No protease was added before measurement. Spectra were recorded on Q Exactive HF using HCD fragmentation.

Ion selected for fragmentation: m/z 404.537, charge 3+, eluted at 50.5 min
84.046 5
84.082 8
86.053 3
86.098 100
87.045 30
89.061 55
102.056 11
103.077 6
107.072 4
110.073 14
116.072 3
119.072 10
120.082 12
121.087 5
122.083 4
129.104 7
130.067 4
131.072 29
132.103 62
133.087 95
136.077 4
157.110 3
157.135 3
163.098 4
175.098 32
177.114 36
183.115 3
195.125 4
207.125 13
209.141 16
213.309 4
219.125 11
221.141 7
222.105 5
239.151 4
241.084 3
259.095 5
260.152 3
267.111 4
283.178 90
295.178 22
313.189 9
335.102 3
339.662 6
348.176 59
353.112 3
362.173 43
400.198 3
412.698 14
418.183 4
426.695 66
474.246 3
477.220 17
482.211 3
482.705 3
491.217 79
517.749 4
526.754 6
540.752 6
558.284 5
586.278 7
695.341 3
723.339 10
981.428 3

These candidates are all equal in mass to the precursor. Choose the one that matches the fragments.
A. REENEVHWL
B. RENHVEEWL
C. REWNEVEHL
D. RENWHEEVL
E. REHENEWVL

Candidate D, RENWHEEVL. b and y ion matches: 2 for A, 3 for B, 3 for C, 9 for D and 4 for E.

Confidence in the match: 0.99
Identified fragments:
86.10: immonium L/I
491.22: b7++
426.70: b6++
132.10: y1+
362.17: b5++
110.07: immonium H
102.06: immonium E
723.34: b5+
586.28: b4+
540.75: b8++
84.05: immonium E-H2O
558.28: a4+
418.18: b6-NH3++
482.21: b7-H2O++
400.20: b3+
482.71: b7-NH3++
981.43: b7+
695.34: a5+